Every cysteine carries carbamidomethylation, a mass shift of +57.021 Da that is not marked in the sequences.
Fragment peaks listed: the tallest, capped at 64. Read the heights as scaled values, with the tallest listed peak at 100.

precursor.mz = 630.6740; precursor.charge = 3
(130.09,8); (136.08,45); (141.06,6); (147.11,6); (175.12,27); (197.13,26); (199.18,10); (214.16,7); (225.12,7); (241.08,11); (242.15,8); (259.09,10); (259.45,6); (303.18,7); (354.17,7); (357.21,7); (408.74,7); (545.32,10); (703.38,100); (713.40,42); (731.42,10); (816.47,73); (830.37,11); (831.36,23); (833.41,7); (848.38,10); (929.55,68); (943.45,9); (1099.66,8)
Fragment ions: {"136.08": "imm(Y)", "175.12": "y1", "214.16": "a2", "225.12": "b2-NH3", "241.08": "int. EE-H2O", "242.15": "b2", "259.09": "int. EE", "303.18": "y2", "354.17": "b3-NH3", "408.74": "y6^2", "545.32": "y3", "703.38": "y5", "816.47": "y6", "830.37": "b7-H2O", "831.36": "b7-NH3", "848.38": "b7", "929.55": "y7", "943.45": "b8-H2O", "1099.66": "y9"}
Match: QLEEYQGILLASK(+114.04)QR
Probability: 99%
Modifications: a diglycine remnant of ubiquitin on K13
Precursor mass error: -0.3 ppm
Intensity explained: 78%
Bond coverage: 9 of 14
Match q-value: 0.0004
Species: Mus musculus
Measured neutral mass: 1889.000 Da
Order not shown by the fragments: Q1-L2, E3-Q6, A11-S12

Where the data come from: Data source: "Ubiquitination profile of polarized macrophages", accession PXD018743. Derived from Mus musculus. The proteins had been digested by trypsin. The mass spectrometer used was Q Exactive, with HCD as the fragmentation method.